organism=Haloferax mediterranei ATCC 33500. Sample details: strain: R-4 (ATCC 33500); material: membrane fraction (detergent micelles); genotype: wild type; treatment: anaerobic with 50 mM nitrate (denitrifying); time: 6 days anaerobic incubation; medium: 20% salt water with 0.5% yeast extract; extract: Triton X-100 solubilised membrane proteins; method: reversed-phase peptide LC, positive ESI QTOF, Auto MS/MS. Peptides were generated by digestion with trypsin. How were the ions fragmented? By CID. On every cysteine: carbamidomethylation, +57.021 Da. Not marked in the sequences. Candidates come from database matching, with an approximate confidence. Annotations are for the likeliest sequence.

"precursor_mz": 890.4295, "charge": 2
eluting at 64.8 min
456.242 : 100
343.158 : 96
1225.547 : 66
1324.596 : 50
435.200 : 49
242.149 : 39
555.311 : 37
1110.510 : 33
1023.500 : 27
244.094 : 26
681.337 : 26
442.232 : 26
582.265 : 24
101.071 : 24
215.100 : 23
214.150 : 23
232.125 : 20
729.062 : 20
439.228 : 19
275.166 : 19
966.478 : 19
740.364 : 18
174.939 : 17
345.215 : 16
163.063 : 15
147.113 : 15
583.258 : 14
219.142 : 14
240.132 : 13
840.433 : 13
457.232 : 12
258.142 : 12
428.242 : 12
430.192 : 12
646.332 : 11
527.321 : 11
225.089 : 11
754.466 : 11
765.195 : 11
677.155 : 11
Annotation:
mz,ion
101.071,immonium Q
147.113,y1
215.100,b2
242.149,internal-QI
244.094,internal-DQ
258.142,y2-NH3
275.166,y2
343.158,b3
435.200,y3
456.242,b4
555.311,b5
582.265,y4
681.337,y5
966.478,y8
1023.500,y9
1110.510,y10
1225.547,y11
1324.596,y12
Plausible peptides:
#1 VDQIVDSGADVVFCQK | 99%
Modifications: only the fixed ones | Formula: C76H122N20O27S | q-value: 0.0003 | Order not fixed by the main ion series: V1-D2, A9-V11